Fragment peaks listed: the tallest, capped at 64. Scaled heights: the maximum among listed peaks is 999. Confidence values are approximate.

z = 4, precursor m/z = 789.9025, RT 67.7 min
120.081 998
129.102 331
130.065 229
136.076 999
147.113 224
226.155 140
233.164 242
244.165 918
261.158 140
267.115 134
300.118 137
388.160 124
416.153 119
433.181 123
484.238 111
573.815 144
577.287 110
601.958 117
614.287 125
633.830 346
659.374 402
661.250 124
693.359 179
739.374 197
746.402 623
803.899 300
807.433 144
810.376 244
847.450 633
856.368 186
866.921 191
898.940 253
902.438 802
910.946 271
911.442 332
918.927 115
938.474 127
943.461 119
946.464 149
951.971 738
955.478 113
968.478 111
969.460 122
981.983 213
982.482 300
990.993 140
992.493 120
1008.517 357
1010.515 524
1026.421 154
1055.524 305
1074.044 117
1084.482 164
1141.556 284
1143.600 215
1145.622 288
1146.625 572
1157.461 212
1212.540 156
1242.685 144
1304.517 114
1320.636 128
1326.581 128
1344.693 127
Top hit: ASMENQPHSKPLPSDIAVIMYTSGSTGLPK
P(correct): 0.90
Other candidates: n/a
Modifications: none
Molecular formula: C137H222N36O45S2
Theoretical neutral mass: 3155.5631 Da
Precursor mass error: +5.6 ppm
Share of listed intensity explained: 48%
Bonds covered: 12 of 29
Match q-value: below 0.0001
Residues whose order the peaks leave open: A1-L12, P13-D15, G24-L28
Ion assignments: y1-H2O 129.10; imm. Y 136.08; y1 147.11; y2-H2O 226.16; y2 244.17; int(PSD) 300.12; int(PSDIA) 484.24; b17^3 601.96; y7 659.37; y8 746.40; b15^2 810.38; y9 847.45; b16^2 866.92; b17^2 902.44; b18-NH3^2 943.46; b18^2 951.97; b19^2 1008.52; y10 1010.52; b20^2 1074.04; y11 1141.56; b12 1320.64

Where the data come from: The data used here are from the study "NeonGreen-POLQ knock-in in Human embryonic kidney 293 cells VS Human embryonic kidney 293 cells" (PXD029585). The sample under study is from Homo sapiens. Experimental condition: strain: HEK-293T; material: nuclear extract; extract: mNeonGreen-Trap immunoprecipitation. The proteins underwent trypsin digestion. The mass spectrometer used was Orbitrap Exploris 480, with HCD as the fragmentation method.